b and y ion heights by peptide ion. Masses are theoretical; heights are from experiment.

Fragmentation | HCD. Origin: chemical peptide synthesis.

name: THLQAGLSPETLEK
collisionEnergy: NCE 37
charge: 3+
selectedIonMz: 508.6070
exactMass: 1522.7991
M/Z, rel_int, assignment
147.113, 330, y1
239.114, 679, b2
240.632, 60, b4(2+)
276.155, 250, y2
304.661, 40, b6(2+)
352.198, 480, b3
358.695, 589, y6(2+)
361.203, 40, b7(2+)
389.239, 200, y3
402.211, 70, y7(2+)
404.719, 60, b8(2+)
480.257, 470, b4
490.287, 490, y4
551.294, 160, b5
608.315, 909, b6
619.330, 370, y5
716.383, 999, y6
721.399, 240, b7
803.415, 340, y7
808.431, 30, b8
916.499, 30, y8

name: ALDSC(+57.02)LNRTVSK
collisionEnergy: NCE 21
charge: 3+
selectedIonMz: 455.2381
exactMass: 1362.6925
M/Z, rel_int, assignment
185.128, 80, b2
300.155, 10, b3
489.263, 10, y8(2+)
532.779, 100, y9(2+)
590.293, 999, y10(2+)
646.835, 90, y11(2+)

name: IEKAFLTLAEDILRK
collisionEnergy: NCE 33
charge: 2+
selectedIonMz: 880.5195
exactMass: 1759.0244
M/Z, rel_int, assignment
147.113, 327, y1
303.214, 109, y2
371.229, 164, b3
442.266, 545, b4
529.382, 272, y4
589.334, 236, b5
695.409, 145, y12(2+)
702.419, 218, b6
759.456, 545, y13(2+)
773.452, 145, y6
807.467, 164, b14(2+)
844.489, 563, y7
957.573, 490, y8
1058.620, 999, y9
1171.704, 872, y10
1318.773, 926, y11
1389.810, 599, y12

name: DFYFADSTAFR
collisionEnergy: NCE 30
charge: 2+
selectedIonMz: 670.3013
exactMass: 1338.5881
M/Z, rel_int, assignment
175.119, 120, y1
263.103, 669, b2
322.187, 40, y2
393.224, 60, y3
426.166, 330, b3
457.722, 10, y8(2+)
494.272, 70, y4
539.254, 20, y9(2+)
573.234, 30, b4
581.304, 400, y5
644.271, 20, b5
696.331, 490, y6
767.368, 999, y7
914.437, 959, y8
1077.500, 320, y9

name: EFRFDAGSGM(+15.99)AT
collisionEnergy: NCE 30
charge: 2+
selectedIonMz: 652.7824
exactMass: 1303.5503
M/Z, rel_int, assignment
120.066, 330, y1
191.103, 430, y2
338.138, 70, y3
395.159, 60, y4
412.190, 20, b7(2+)
433.219, 140, b3
455.706, 60, b8(2+)
484.217, 400, b9(2+)
539.213, 40, y6
557.735, 320, b10(2+)
580.288, 50, b4
593.253, 50, b11(2+)
610.250, 20, y7
695.315, 340, b5
766.352, 210, b6
823.373, 210, b7
910.405, 300, b8
967.427, 999, b9
1114.462, 460, b10
1185.499, 50, b11

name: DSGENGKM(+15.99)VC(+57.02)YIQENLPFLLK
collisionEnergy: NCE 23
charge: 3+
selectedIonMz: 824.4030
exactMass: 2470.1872
M/Z, rel_int, assignment
147.113, 235, y1
260.197, 235, y2
373.281, 59, y3
389.130, 118, b4
547.716, 353, b10(2+)
551.319, 235, y9(2+)
607.861, 176, y10(2+)
617.402, 764, y5
629.247, 705, b11(2+)
685.789, 235, b12(2+)
730.486, 176, y6
749.819, 176, b13(2+)
814.340, 294, b14(2+)
844.529, 529, y7
871.361, 176, b15(2+)
927.904, 411, b16(2+)
934.393, 176, b9
973.572, 705, y8
985.018, 59, y16(2+)
1042.039, 118, y17(2+)
1094.424, 294, b10
1101.630, 999, y9
1106.561, 118, y18(2+)
1214.714, 176, y10
1257.487, 353, b11
1370.572, 235, b12
1377.778, 59, y11

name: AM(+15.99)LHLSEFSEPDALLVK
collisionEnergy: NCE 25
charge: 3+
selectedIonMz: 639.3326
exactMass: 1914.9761
M/Z, rel_int, assignment
147.113, 40, y1
246.181, 20, y2
359.265, 40, y3
378.237, 769, y7(2+)
399.694, 40, b7(2+)
469.223, 10, b4
473.229, 60, b8(2+)
516.745, 110, b9(2+)
543.386, 50, y5
581.266, 50, b10(2+)
582.307, 40, b5
658.413, 60, y6
669.339, 20, b6
722.824, 20, b13(2+)
755.466, 999, y7
798.381, 190, b7
884.509, 90, y8
945.450, 220, b8
971.541, 120, y9
1032.482, 110, b9
1161.525, 180, b10

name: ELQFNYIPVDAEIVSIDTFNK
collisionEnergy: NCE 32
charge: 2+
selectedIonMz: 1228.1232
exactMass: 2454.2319
M/Z, rel_int, assignment
147.113, 20, y1
243.134, 40, b2
261.156, 70, y2
371.193, 220, b3
408.224, 40, y3
509.272, 130, y4
518.261, 70, b4
624.299, 200, y5
632.304, 70, b5
737.383, 100, y6
774.401, 10, y14(2+)
795.367, 290, b6
824.415, 420, y7
908.451, 80, b7
923.483, 180, y8
1036.567, 90, y9
1104.572, 10, b9
1165.610, 40, y10
1236.647, 90, y11
1351.674, 90, y12
1450.742, 20, y13
1547.795, 999, y14
1660.879, 120, y15
1823.943, 30, y16
1937.985, 20, y17

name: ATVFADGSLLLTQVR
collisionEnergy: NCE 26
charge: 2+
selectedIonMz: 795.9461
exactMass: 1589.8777
M/Z, rel_int, assignment
173.092, 110, b2
175.119, 190, y1
272.160, 170, b3
274.187, 110, y2
402.246, 210, y3
419.229, 190, b4
490.266, 130, b5
503.294, 649, y4
605.293, 100, b6
616.378, 589, y5
660.370, 220, y12(2+)
709.904, 70, y13(2+)
729.462, 739, y6
842.546, 340, y7
862.430, 70, b9
929.578, 230, y8
986.599, 749, y9
1088.599, 40, b11
1101.626, 999, y10
1172.663, 879, y11
1319.732, 529, y12
1418.800, 70, y13